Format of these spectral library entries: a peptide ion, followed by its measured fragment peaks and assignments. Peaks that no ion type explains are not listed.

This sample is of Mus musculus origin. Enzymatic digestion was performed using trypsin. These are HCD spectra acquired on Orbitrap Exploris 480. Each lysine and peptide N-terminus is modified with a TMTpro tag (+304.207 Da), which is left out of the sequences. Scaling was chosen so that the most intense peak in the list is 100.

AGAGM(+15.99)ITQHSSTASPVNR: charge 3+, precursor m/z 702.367
175.120	30	y1
272.137	8	y2-NH3
305.217	9	intact tag
376.255	9	b1
433.276	11	b2
468.260	11	y4-NH3
485.287	20	y4
504.314	12	b3
519.263	12	y10-H2O++
528.269	12	y10++
561.336	48	b4
572.318	17	y5
643.357	15	y6
644.373	37	b5-CH4SO
681.034	12	precursor-CH4SO+++
708.372	31	b5
744.404	18	y7
757.458	18	b6-CH4SO
821.459	10	b6
831.438	49	y8
858.504	14	b7-CH4SO
918.469	100	y9
986.566	14	b8-CH4SO
1037.520	9	y10-H2O
1050.566	10	b8
1055.529	41	y10
1183.590	20	y11
1284.634	19	y12
1397.728	8	y13
Match confidence: 99%

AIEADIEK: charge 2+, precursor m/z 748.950
305.216	66	intact tag
348.259	27	a1
376.254	69	b1
451.323	100	y1
489.339	33	b2
580.366	49	y2
618.383	47	b3
693.452	60	y3
804.449	86	b5
808.478	26	y4
879.513	19	y5
1046.578	24	b7
1047.580	28	b7 iso1
Match confidence: 98%